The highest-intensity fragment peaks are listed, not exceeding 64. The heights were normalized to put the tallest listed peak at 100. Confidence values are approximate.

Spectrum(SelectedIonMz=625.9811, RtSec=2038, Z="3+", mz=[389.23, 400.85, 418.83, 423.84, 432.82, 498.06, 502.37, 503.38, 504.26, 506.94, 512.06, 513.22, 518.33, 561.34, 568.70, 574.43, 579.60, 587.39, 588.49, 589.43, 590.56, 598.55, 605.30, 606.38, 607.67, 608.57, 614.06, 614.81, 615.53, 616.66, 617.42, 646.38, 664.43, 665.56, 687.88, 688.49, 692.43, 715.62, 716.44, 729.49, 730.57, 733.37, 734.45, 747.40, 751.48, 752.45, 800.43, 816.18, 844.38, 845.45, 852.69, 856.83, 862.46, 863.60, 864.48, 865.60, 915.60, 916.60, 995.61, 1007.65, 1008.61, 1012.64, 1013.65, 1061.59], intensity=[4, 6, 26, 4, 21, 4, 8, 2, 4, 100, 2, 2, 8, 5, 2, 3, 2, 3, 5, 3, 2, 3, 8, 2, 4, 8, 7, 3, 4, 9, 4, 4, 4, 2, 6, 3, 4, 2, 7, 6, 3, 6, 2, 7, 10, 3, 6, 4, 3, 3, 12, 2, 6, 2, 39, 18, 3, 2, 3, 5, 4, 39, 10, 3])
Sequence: TAMKDM[Oxidation]GLPDANIQQVK (uncertain); or TAM[Oxidation]KDMGLPDANIQQVK (outside chance)
The peaks do not settle the modification site.
Precursor neutral mass: 1874.921 Da
Peak labels (best match):
432.82: b8++
502.37: y4+
503.38: y4+ isotope
506.94: y9++
615.53: y5+
687.88: b13++
729.49: y6+
730.57: y6+ isotope
733.37: b7-H2O+
751.48: b7+
752.45: b7+ isotope
852.69: y15++
864.48: b8+
915.60: y8+
1012.64: y9+
1013.65: y9+ isotope

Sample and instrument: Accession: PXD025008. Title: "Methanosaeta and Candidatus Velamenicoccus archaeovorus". Conditions of this sample: run type: fraction series; organism: Methanosaeta and Candidatus Velamenicoccus archaeovorus (enrichment culture); material: cells; medium: methanogenic medium with limonene as carbon source; extract: 10 000 S pellet (10kS cells); fraction: gel slice 02. The protease here was trypsin. The measurements used LTQ Orbitrap Velos as the mass spectrometer and CID for fragmentation. Fragments were measured at unit resolution, so match them within 0.5 m/z.